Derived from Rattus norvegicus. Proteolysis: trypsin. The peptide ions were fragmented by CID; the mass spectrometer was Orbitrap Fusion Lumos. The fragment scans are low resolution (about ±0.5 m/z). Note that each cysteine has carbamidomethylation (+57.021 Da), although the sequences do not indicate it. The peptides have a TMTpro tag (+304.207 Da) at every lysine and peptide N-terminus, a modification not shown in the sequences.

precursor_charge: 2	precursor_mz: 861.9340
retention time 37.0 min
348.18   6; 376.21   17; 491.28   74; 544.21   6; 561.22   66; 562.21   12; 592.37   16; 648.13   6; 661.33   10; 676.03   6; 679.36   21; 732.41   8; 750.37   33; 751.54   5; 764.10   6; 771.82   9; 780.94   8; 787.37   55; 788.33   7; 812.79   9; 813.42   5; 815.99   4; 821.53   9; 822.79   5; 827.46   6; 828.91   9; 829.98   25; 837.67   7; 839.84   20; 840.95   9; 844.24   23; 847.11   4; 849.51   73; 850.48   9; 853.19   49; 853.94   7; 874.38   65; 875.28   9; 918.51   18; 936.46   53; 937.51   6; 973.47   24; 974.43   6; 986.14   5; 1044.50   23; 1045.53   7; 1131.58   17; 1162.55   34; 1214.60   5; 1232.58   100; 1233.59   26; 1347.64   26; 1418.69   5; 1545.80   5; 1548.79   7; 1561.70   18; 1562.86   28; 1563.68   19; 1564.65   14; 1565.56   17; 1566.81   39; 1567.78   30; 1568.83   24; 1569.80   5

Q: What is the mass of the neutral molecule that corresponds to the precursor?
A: First m/z − 1.00728, then × 2: 1721.853 Da.

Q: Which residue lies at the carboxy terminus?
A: Arginine, R.

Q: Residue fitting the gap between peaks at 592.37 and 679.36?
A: Between the peaks lies a gap of 86.99, matching serine (S), for which the residue mass is 87.03.

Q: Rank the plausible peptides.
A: ADTSAVSPEGNSQR (0.99)

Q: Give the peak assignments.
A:
a1	348.18
b1	376.21
b2	491.28
y5-17	544.21
y5	561.22
y5+i	562.21
b3	592.37
b4-18	661.33
b4	679.36
b5-18	732.41
b5	750.37
b5+i	751.54
y7	787.37
y7+i	788.33
a6	821.53
b6	849.51
b6+i	850.48
parent-18^2	853.19
y8	874.38
y8+i	875.28
b7-18	918.51
b7	936.46
b7+i	937.51
y9	973.47
y9+i	974.43
y10	1044.50
y10+i	1045.53
y11	1131.58
b9	1162.55
y12-18	1214.60
y12	1232.58
y12+i	1233.59
y13	1347.64
b13	1548.79